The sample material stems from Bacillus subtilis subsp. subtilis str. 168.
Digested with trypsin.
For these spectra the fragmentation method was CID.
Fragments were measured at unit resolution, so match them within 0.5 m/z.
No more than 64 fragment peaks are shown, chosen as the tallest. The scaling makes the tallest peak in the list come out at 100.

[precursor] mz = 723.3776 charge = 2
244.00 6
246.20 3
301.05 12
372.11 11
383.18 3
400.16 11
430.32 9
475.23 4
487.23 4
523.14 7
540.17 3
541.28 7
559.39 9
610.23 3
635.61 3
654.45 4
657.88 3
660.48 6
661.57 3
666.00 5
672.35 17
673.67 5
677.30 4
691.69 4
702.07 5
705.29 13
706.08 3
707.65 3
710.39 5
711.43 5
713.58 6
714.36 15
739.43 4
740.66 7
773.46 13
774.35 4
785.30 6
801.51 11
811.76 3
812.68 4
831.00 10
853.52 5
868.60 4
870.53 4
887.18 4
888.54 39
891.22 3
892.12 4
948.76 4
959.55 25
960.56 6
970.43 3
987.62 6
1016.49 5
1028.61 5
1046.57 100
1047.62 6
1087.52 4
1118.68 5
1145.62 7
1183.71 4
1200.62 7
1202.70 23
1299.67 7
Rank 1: [+57.0215]-GEGVSASELEALVK
Reliability: 55%
Runners-up: GE[+57.0215]GVSASELEALVK - 30%; anything else - 15%
Protein's organism: Bacillus subtilis
Neutral mass: 1444.741 Da
Explained peaks under the best match: 246.20 [y2], 430.32 [y4], 559.39 [y5], 672.35 [y6], 801.51 [y7], 888.54 [y8], 959.55 [y9], 1046.57 [y10], 1145.62 [y11], 1202.70 [y12], 244.00 [b2], 301.05 [b3], 400.16 [b4], 487.23 [b5], 774.35 [b8], 1016.49 [b10], 1087.52 [b11], 1200.62 [b12], 1299.67 [b13], 654.45 [y6-H2O], 870.53 [y8-H2O], 1028.61 [y10-H2O], 540.17 [b6-H2O], 372.11 [a4], 714.36 [precursor-H2O^2], 960.56 [y9+i], 1047.62 [y10+i]